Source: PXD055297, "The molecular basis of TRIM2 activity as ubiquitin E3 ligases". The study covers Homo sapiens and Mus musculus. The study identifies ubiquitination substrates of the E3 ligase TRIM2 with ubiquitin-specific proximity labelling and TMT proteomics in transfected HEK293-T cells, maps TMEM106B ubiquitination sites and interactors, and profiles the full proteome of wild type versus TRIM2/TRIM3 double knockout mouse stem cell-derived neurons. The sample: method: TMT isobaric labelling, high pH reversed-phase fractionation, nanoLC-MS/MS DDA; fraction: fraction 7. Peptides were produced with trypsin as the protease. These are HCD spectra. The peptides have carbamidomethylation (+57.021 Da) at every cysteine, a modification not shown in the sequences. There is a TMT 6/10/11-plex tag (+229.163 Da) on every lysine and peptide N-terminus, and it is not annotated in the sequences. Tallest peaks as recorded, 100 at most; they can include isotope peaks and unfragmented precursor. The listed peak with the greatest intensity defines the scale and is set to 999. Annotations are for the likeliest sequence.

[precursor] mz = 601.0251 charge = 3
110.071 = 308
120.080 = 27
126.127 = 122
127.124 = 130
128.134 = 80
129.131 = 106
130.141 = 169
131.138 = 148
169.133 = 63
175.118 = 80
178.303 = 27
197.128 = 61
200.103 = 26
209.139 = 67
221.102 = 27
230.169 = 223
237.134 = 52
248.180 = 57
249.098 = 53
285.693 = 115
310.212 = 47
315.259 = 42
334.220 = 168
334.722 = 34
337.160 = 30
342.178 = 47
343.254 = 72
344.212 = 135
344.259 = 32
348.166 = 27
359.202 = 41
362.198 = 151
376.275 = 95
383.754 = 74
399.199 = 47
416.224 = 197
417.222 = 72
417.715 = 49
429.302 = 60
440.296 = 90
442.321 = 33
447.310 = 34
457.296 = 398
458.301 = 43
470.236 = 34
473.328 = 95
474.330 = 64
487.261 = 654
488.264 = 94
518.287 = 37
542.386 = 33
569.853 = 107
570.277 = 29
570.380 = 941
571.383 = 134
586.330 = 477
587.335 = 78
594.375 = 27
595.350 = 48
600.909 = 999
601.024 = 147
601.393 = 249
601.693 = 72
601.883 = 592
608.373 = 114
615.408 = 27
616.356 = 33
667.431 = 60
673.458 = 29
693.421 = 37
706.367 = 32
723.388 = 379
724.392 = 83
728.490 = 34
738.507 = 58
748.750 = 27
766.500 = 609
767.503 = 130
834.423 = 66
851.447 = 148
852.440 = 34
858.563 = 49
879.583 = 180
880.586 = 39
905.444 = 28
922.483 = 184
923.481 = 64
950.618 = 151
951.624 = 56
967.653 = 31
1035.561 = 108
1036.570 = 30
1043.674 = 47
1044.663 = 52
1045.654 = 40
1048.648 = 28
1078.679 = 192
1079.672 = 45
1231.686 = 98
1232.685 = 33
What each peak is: 175.118 is y(1), 359.202 is y(3), 416.224 is y(4), 487.261 is y(5), 586.330 is y(6), 723.388 is y(7), 362.198 is y(7)++, 851.447 is y(8), 922.483 is y(9), 1035.561 is y(10), 518.287 is y(10)++, 1231.686 is y(12), 344.212 is b(1), 457.296 is b(2), 570.380 is b(3), 667.431 is b(4), 766.500 is b(5), 879.583 is b(6), 950.618 is b(7), 1078.679 is b(8), 608.373 is b(9)++, 693.421 is b(11)++, 342.178 is y(3)-NH3, 399.199 is y(4)-NH3, 200.103 is y(4)-NH3++, 470.236 is y(5)-NH3, 706.367 is y(7)-NH3, 834.423 is y(8)-NH3, 417.222 is y(8)-H2O++, 417.715 is y(8)-NH3++, 429.302 is a(2), 542.386 is a(3), 738.507 is a(5), 595.350 is p-NH3+++, 601.024 is p+++, 169.133 is int. PV-CO, 197.128 is int. PV, 209.139 is int. HV-CO, 237.134 is int. HV, 310.212 is int. LPV, 337.160 is int. AQH, 110.071 is immonium H, 230.169 is tag ion, 126.127 is tag reporter, 127.124 is tag reporter, 128.134 is tag reporter, 129.131 is tag reporter, 130.141 is tag reporter, 131.138 is tag reporter, 458.301 is b(2) isotope, 488.264 is y(5) isotope, 571.383 is b(3) isotope, 587.335 is y(6) isotope, 724.392 is y(7) isotope, 767.503 is b(5) isotope, 880.586 is b(6) isotope, 923.481 is y(9) isotope, 951.624 is b(7) isotope, 1036.570 is y(10) isotope, 1232.685 is y(12) isotope
First choice: NLLPVLAQHVAGPSR [0.99]
Mods: only the fixed ones | Formula: C78[13C]4H138N23[15N]O21 | Calculated mass: 1800.0573 Da | Error: -2.1 ppm | Protein: Myb-binding protein 1A (Mybbp1a, Q7TPV4) | Observed mass: 1800.053 Da | Residues the ladder does not order: P13-S14